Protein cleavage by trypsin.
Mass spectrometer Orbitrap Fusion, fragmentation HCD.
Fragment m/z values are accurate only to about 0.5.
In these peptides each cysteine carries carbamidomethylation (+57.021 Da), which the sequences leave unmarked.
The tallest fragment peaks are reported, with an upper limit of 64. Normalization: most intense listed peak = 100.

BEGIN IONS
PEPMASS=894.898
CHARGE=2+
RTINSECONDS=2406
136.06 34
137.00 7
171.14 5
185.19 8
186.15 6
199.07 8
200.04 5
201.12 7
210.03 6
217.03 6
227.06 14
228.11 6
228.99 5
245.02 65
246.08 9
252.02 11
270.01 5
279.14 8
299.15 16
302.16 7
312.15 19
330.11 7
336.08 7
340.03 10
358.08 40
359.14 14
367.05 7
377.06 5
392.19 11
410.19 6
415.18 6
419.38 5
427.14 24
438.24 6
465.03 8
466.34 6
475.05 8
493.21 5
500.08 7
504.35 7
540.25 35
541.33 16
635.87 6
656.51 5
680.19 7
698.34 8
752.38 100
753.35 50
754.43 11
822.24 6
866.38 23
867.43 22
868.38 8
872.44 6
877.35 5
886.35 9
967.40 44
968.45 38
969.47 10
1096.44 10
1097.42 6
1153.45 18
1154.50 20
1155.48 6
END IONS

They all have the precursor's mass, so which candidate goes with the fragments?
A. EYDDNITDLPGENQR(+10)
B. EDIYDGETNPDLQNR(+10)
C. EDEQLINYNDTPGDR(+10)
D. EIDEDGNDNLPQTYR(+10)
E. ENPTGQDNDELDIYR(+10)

B (EDIYDGETNPDLQNR(+10)).

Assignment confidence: very high
What each peak is: imm. Y at 136.06 | y1+ at 185.19 | a2+ at 217.03 | b2-H2O+ at 227.06 | b2+ at 245.02 | y2+ at 299.15 | a3+ at 330.11 | b3-H2O+ at 340.03 | b3+ at 358.08 | b3+ M+1 at 359.14 | y3-NH3+ at 410.19 | y3+ at 427.14 | a4+ at 493.21 | y4+ at 540.25 | y4+ M+1 at 541.33 | y6+ at 752.38 | y6+ M+1 at 753.35 | b7+ at 822.24 | y7+ at 866.38 | y8+ at 967.40 | y9+ at 1096.44 | y9+ M+1 at 1097.42 | y10+ at 1153.45